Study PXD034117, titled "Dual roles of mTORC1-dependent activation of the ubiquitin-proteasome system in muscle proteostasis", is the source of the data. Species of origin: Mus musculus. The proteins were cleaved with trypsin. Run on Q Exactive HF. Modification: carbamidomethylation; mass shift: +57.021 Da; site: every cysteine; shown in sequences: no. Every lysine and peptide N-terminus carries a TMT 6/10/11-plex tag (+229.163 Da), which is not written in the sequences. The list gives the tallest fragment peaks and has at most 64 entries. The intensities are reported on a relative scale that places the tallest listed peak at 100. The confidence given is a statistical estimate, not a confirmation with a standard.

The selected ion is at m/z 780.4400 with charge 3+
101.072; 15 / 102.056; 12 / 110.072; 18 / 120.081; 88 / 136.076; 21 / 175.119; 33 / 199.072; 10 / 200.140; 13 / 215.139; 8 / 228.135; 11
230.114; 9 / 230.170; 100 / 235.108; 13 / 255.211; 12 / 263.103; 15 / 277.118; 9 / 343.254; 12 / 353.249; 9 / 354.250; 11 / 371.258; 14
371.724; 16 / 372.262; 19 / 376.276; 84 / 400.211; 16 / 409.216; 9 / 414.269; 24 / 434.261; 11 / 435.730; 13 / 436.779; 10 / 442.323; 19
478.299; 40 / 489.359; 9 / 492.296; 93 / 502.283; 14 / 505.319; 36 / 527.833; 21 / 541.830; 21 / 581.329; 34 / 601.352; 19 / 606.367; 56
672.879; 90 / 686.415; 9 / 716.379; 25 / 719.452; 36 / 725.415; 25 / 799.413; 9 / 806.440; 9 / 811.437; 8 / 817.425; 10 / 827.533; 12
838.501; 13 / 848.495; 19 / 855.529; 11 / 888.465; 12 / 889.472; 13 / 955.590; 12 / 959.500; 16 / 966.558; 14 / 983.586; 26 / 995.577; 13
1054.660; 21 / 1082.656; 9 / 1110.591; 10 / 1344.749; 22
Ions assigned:
- 101.07: imm. Q
- 102.06: imm. E
- 120.08: imm. F
- 200.14: int. NI-CO
- 215.14: int. LT
- 228.14: int. NI
- 230.17: tag ion
- 235.11: int. FD-CO
- 263.10: int. FD
- 277.12: int. FE
- 343.25: b(1)
- 371.72: b(4)++
- 376.28: y(1)
- 492.30: b(6)++
- 505.32: y(2)
- 541.83: b(7)++
- 606.37: y(3)
- 672.88: b(9)++
- 719.45: y(4)
- 725.42: b(4)-NH3
- 827.53: a(5)
- 838.50: b(5)-NH3
- 848.50: y(5)
- 855.53: b(5)
- 955.59: a(6)
- 966.56: b(6)-NH3
- 983.59: b(6)
- 1054.66: a(7)
- 1082.66: b(7)
- 1110.59: y(7)
- 1344.75: b(9)
Candidates, best first:
* IRENIQVFDFELTEK (confidence 0.99)
Precursor mass error: +1.8 ppm
Explained intensity: 64%
Bond coverage: 12 of 14
Observed mass: 2338.298 Da